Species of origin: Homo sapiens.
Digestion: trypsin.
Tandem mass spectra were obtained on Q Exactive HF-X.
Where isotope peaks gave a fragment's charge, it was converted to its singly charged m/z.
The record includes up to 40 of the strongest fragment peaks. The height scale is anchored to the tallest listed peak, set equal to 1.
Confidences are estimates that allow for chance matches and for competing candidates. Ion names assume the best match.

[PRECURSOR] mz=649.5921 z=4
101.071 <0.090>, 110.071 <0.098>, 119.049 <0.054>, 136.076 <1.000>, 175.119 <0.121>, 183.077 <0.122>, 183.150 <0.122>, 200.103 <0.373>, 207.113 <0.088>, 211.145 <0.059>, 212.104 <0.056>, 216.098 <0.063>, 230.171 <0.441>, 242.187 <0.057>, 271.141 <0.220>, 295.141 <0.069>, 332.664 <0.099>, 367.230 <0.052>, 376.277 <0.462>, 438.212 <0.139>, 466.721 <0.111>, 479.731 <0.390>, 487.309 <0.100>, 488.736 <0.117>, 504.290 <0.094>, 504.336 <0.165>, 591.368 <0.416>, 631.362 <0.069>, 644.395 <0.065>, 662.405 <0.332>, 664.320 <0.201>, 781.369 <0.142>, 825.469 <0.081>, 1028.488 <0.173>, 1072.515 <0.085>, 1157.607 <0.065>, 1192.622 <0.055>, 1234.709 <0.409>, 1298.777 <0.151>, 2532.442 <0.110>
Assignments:
m/z 376.277: y1 +K[+229.1629]
m/z 504.336: y2 +Q
m/z 591.368: y3 +S
m/z 662.405: y4 +A
m/z 825.469: y5 +Y
m/z 200.103: b2 +AQ
m/z 271.141: b3 +A
m/z 1192.622: b9
m/z 487.309: y2-NH3
m/z 644.395: y4-H2O
m/z 183.077: b2-NH3
m/z 216.098: internal-TN
m/z 631.362: internal-TGK[+229.1629]D
m/z 101.071: imm Q
m/z 136.076: imm Y
m/z 230.171: cleaved tag
ID: AQAYQTGK[+229.1629]DISTNYYASQK[+229.1629]
Conf.: 0.90
Other candidates: none close
Chemical formula: C109[13C]8H181N27[15N]2O37; Monoisotopic mass: 2594.3382 Da; Precursor mass error: +0.4 ppm; Explained intensity: 57%; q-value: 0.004; Protein match: Endoplasmin (HSP90B1, P14625); Protein positions: 664-682; Species: Homo sapiens; Order not fixed by the main ion series: A1-Q2, Y4-D9, I10-Y14